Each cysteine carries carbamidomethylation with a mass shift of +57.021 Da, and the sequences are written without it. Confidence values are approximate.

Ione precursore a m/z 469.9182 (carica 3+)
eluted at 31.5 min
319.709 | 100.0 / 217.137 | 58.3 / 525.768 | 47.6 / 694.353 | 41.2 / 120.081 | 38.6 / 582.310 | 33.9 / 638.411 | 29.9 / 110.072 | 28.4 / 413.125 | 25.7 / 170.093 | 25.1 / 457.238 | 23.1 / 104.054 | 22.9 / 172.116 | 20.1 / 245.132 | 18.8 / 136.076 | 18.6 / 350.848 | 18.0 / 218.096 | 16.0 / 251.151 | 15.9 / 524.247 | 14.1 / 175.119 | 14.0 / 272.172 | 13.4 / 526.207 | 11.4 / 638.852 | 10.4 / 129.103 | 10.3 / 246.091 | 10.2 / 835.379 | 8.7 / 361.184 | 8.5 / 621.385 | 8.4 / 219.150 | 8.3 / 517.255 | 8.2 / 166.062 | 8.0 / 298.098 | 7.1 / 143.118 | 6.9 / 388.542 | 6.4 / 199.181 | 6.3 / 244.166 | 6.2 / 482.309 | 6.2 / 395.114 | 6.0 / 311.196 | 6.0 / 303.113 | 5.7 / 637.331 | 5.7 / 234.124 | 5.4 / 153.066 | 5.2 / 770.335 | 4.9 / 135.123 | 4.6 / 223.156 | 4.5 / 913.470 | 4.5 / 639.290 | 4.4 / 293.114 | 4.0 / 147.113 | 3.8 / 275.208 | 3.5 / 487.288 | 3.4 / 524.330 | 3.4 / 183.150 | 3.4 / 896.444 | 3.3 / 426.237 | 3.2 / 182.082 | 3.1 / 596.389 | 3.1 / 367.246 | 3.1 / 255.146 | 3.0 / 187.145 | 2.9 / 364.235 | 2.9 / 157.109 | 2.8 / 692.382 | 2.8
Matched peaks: {"175.119": "y1", "272.172": "y2", "638.411": "y5", "319.709": "y5^2", "913.470": "y7", "457.238": "y7^2", "525.768": "y8^2", "350.848": "y8^3", "582.310": "y9^2", "388.542": "y9^3", "638.852": "y10^2", "426.237": "y10^3", "245.132": "b2", "770.335": "b6", "157.109": "y1-18", "255.146": "y2-17", "524.330": "y4-17", "621.385": "y5-17", "311.196": "y5-17^2", "896.444": "y7-17", "517.255": "y8-17^2", "217.137": "a2", "223.156": "internal IH-28", "251.151": "internal IH", "298.098": "internal HC", "364.235": "internal LIH", "367.246": "internal PLR", "413.125": "internal HCD", "526.207": "internal IHCD", "104.054": "imm. M", "110.072": "imm. H"}
Likeliest peptide: MLIHCDPLRPR (0.99)
Formula: C60H102N20O15S2 | Calculated mass: 1406.7275 Da | Error: +3.7 ppm | Share of listed intensity explained: 63% | Cleavages seen: 7 of 10 | Protein match: Collagen alpha-1(IX) chain (Col9a1, Q05722) | Location: 238-248 | Species: Mus musculus | Cleavage: one end was not made by the enzyme | Order taken from the database: C5-D6, P7-R9

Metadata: Sampled organism(s): Mus musculus. Sample details: treatment: pulsed SILAC heavy lysine diet. The enzyme used for digestion was trypsin. Fragmentation by HCD.